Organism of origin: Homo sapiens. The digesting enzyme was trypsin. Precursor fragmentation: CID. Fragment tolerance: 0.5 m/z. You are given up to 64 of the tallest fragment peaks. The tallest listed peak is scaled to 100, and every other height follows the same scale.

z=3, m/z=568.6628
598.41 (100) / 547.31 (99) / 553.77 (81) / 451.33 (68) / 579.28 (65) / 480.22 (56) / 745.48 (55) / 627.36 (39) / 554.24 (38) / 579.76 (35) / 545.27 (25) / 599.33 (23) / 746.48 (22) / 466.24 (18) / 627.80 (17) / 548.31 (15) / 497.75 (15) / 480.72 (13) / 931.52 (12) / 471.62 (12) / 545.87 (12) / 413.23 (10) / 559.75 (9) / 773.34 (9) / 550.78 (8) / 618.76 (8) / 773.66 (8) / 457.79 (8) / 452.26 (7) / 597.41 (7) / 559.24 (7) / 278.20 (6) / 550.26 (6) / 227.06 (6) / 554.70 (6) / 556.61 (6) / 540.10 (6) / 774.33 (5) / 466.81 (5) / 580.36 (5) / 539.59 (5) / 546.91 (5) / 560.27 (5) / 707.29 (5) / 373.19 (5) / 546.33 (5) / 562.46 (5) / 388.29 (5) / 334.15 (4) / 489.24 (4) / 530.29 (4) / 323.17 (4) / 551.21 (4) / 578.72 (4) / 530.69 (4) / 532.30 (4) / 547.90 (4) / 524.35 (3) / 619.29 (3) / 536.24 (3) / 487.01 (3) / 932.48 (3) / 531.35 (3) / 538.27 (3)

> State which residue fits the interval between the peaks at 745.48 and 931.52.
Peak-to-peak difference 186.04; matches tryptophan (W), residue mass 186.08.

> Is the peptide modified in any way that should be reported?
Yes. Modification list: a TMTpro tag on K2 and a TMTpro tag on K8.

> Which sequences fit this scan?
NK(tmtpro)PEWFFK(tmtpro)
Match probability: 0.99

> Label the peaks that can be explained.
598.41 is y2 | 547.31 is b2 | 553.77 is b6^2+ | 451.33 is y1 | 579.28 is y6^2+ | 480.22 is b5^2+ | 745.48 is y3 | 627.36 is b7^2+ | 545.27 is b6-NH3^2+ or b6-H2O^2+ | 599.33 is y2 iso1 | 746.48 is y3 iso1 | 466.24 is y4^2+ | 931.52 is y4 | 773.34 is b4 | 452.26 is y1 iso1 | 373.19 is y3^2+ | 530.29 is b2-NH3 | 932.48 is y4 iso1

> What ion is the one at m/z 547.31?
Assignment for m/z 547.31: b2, i.e. the first 2 residues (NK), charge 1+.